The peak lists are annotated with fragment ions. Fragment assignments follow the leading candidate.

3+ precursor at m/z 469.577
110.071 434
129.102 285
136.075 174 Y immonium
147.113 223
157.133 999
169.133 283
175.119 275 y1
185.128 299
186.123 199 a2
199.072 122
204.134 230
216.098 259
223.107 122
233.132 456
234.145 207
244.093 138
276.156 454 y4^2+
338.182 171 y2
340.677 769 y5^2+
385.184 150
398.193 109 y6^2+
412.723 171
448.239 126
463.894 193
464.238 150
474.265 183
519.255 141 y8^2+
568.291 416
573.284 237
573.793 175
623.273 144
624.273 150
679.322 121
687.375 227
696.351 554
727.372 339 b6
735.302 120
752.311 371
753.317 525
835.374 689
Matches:
* NVRLEDEGRYR (99%)
Molecular formula: C58H95N21O20
Bond coverage: 6 of 10
Protein: Hyaluronan and proteoglycan link protein 2 (Hapln2, Q9ESM3)
Position in protein: 118-128

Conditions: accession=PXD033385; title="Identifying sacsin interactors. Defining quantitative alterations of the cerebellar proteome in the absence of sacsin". Species in the dataset: Homo sapiens and Mus musculus. The proteins underwent trypsin digestion. Which fragmentation method? HCD.